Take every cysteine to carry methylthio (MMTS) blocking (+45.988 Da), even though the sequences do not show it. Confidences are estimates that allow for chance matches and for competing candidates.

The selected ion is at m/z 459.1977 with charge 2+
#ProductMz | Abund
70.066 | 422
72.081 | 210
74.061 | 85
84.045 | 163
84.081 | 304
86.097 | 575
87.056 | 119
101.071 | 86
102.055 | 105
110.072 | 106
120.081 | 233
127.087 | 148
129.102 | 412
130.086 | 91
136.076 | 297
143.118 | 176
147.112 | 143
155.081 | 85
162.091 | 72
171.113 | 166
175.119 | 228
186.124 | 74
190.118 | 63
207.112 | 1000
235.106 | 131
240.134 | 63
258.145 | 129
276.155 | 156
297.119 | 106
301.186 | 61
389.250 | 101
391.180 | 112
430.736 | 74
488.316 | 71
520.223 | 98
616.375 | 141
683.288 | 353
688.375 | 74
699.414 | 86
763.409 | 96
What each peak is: 147.112 y1+ +K, 276.155 y2+ +E, 391.180 y3+ +D, 520.223 y4+ +E, 683.288 y5+ +Y, 235.106 b2+ +SF, 129.102 y1-H2O+, 130.086 y1-NH3+, 258.145 y2-H2O+, 207.112 a2+, 84.045 imm(E-H2O), 84.081 imm(K-NH3), 102.055 imm(E), 120.081 imm(F), 136.076 imm(Y)
Candidate: SFYEDEK (secure)
Mods: none | Elemental formula: C41H56N8O16 | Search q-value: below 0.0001 | Observed mass: 916.381 Da | Order not shown by the fragments: S1-F2

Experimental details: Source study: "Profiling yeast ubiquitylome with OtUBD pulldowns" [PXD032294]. The sample under study is from Saccharomyces cerevisiae. The sample: material: whole cell lysate, affinity pulldown eluate; medium: YPD; time: mid-exponential phase. Peptides were produced with trypsin as the protease. Analysis was carried out on Q Exactive.